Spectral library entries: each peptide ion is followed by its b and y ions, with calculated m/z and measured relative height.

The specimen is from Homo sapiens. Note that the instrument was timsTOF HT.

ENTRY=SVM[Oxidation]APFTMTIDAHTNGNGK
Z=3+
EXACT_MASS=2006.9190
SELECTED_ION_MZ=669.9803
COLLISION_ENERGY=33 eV
MZ	rel. int. [%]	label
1359.632	35	y13
1258.584	31	y12
1127.544	56	y11
1026.496	46	y10
837.899	31	y16 2+
802.380	50	y15 2+
680.320	62	y13 2+
590.289	33	y6
334.143	100	b3

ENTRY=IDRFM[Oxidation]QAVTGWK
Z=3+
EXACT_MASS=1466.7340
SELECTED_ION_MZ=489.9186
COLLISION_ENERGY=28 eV
MZ	rel. int. [%]	label
878.419	18	b7
807.382	28	b6
789.425	19	y7
679.323	24	b5
677.832	100	y11 2+
661.367	34	y6
620.319	47	y10 2+
590.330	36	y5
532.288	22	b4
491.261	35	y4
390.214	50	y3
385.219	39	b3
333.192	51	y2

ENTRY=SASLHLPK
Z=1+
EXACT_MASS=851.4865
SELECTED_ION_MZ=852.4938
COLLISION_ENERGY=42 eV
MZ	rel. int. [%]	label
706.388	26	b7
694.425	14	y6
609.336	100	b6
607.393	11	y5
496.251	76	b5

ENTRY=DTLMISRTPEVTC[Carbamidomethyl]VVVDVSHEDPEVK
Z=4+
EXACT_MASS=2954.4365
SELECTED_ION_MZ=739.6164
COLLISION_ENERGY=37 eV
MZ	rel. int. [%]	label
1451.738	5	y13
1355.639	4	b24 2+
1352.669	11	y12
1253.601	7	y11
1248.126	12	y22 2+
1243.635	6	b11
1242.591	8	b22 2+
1185.077	9	b21 2+
1154.532	18	y10
1144.567	5	b10
1120.556	7	b20 2+
1052.027	12	b19 2+
1039.505	7	y9
1019.494	5	y18 2+
1015.524	5	b9
1008.511	4	b18 2+
970.967	8	y17 2+
958.976	13	b17 2+
940.437	29	y8
901.463	7	b16 2+
853.405	24	y7
851.929	10	b15 2+
806.388	13	y14 2+
802.395	12	b14 2+
726.372	28	y13 2+
716.346	56	y6
676.838	39	y12 2+
661.323	19	b6
627.304	10	y11 2+
622.321	16	b11 2+
587.304	8	y5
577.770	16	y10 2+
574.291	14	b5
572.787	7	b10 2+
520.256	54	y9 2+
472.277	100	y4
470.722	8	y8 2+
427.206	29	y7 2+
409.215	9	b7 2+
375.224	12	y3
330.166	10	b3
246.181	21	y2

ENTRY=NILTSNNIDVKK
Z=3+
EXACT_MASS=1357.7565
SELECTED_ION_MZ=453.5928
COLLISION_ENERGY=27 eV
MZ	rel. int. [%]	label
1131.637	39	y10
1018.553	57	y9
917.505	34	y8
830.473	48	y7
716.430	100	y6
602.387	33	y5
509.780	89	y9 2+
489.303	34	y4
459.256	57	y8 2+
442.266	26	b4
374.276	50	y3
275.208	22	y2

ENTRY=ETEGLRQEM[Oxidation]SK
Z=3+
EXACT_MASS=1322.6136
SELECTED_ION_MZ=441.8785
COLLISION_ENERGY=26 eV
MZ	rel. int. [%]	label
964.488	3	y8
943.448	6	b8
907.467	3	y7
814.405	4	b7
794.383	4	y6
686.347	5	b6
638.281	10	y5
597.793	35	y10 2+
547.269	100	y9 2+
510.223	3	y4
482.748	33	y8 2+
454.237	17	y7 2+
397.695	11	y6 2+
381.180	10	y3
234.145	8	y2

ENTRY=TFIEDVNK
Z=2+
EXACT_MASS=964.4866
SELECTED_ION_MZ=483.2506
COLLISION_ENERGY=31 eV
MZ	rel. int. [%]	label
864.446	38	y7
717.378	100	y6
606.277	38	b5
604.294	81	y5
475.251	48	y4
360.224	41	y3
261.156	71	y2
249.123	39	b2

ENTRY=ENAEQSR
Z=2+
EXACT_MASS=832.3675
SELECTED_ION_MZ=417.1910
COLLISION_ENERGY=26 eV
MZ	rel. int. [%]	label
704.332	52	y6
590.289	100	y5
519.252	75	y4
390.210	53	y3
262.151	43	y2

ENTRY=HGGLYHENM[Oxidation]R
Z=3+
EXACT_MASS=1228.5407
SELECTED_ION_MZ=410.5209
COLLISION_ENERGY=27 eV
MZ	rel. int. [%]	label
865.362	12	y6
794.358	3	b7
702.299	15	y5
665.315	14	b6
565.240	30	y4
546.748	11	y9 2+
528.257	100	b5
518.237	6	y8 2+
489.727	5	y7 2+
454.704	15	b8 2+
436.197	18	y3
433.185	19	y6 2+
397.683	24	b7 2+
365.193	72	b4
351.653	21	y5 2+
333.161	16	b6 2+
322.154	9	y2
252.109	30	b3

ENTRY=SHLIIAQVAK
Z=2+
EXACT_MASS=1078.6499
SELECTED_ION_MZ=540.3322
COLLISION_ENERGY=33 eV
MZ	rel. int. [%]	label
862.515	23	b8
855.566	34	y8
763.446	75	b7
742.482	70	y7
635.388	57	b6
629.398	46	y6
564.350	38	b5
516.314	44	y5
451.266	44	b4
445.277	35	y4
338.182	100	b3
317.218	41	y3
225.098	43	b2

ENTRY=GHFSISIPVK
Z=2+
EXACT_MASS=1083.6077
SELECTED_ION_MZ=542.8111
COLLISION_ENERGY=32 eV
MZ	rel. int. [%]	label
1027.594	3	y9
938.509	3	b9
890.535	38	y8
839.441	6	b8
743.466	46	y7
742.388	22	b7
656.434	12	y6
629.304	39	b6
543.350	17	y5
542.272	20	b5
456.318	16	y4
429.188	31	b4
343.234	100	y3
342.156	38	b3
246.181	10	y2
195.088	6	b2

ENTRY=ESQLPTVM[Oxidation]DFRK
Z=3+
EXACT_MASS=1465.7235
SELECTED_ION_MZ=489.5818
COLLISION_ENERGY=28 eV
MZ	rel. int. [%]	label
1009.514	28	y8
912.461	26	y7
811.413	23	y6
712.345	23	y5
669.348	100	y11 2+
565.309	38	y4
561.802	83	y9 2+
505.260	66	y8 2+
450.282	32	y3
356.676	90	y5 2+

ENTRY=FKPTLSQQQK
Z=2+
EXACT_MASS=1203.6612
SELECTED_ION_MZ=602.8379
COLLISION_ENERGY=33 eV
MZ	rel. int. [%]	label
1058.563	1	b9
1057.600	1	y9
930.504	24	b8
929.505	100	y8
832.452	15	y7
802.446	1	b7
731.405	13	y6
674.387	2	b6
618.321	17	y5
587.355	2	b5
531.289	5	y4
474.271	2	b4
403.230	5	y3
373.223	3	b3
276.171	9	b2
275.171	2	y2